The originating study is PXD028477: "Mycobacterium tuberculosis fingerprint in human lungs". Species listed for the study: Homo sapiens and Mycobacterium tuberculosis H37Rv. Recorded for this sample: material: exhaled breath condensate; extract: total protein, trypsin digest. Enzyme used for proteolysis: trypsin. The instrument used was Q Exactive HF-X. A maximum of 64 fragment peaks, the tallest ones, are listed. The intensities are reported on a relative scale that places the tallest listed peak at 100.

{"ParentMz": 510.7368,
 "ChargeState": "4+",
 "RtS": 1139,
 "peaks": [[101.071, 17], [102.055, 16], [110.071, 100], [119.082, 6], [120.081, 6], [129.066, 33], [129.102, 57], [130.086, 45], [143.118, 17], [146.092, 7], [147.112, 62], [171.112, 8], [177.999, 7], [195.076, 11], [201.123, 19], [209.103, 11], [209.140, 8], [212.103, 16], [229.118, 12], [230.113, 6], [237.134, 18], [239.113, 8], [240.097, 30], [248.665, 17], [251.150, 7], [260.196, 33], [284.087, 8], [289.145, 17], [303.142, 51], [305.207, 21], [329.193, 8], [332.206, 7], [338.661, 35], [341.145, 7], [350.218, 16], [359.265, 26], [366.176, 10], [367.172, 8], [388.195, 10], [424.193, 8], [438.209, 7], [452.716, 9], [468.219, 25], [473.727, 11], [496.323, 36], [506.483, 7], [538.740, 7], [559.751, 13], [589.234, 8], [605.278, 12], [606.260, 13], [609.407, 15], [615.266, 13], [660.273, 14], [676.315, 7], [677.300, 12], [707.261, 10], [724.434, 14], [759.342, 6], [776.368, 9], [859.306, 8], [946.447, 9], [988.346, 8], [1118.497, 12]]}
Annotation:
y1: 147.112
y2: 260.196
y3: 359.265
y4: 496.323
y4++: 248.665
y5: 609.407
y5++: 305.207
y6: 724.434
y7: 946.447
y7++: 473.727
y9: 1118.497
y9++: 559.751
y1-H2O: 129.102
y1-NH3: 130.086
y10-H2O++: 615.266
b2-H2O: 239.113
b2-NH3: 240.097
b3-NH3: 341.145
b4-H2O: 468.219
b5-H2O: 605.278
b5-NH3: 606.260
b5-H2O++: 303.142
b6-H2O: 676.315
b6-NH3: 677.300
b6-H2O++: 338.661
b7-NH3: 776.368
b7-H2O++: 388.195
b8-H2O++: 452.716
b10-H2O++: 538.740
b12-H2O++: 707.261
a1: 101.071
precursor-NH3++++: 506.483
int(AV-CO): 143.118
int(AV): 171.112
int(VE-CO): 201.123
int(HA): 209.103
int(HV-CO): 209.140
int(QT-H2O): 212.103
int(VE): 229.118
int(QT): 230.113
int(HV): 237.134
int(IH): 251.150
int(IHV): 350.218
int(DIH): 366.176
int(TQH): 367.172
int(TQHA): 438.209
imm E: 102.055
imm H: 110.071
Candidate: QQTQHAVEGDC[+119.0041]DIHVLK [0.90]
Modifications: cysteinylation on C11; Chemical formula: C83H134N26O30S2; Theoretical neutral mass: 2038.9201 Da; Error: -1.0 ppm; Explained intensity: 85%; Bonds covered: 8 of 16; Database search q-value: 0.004; Observed mass: 2038.918 Da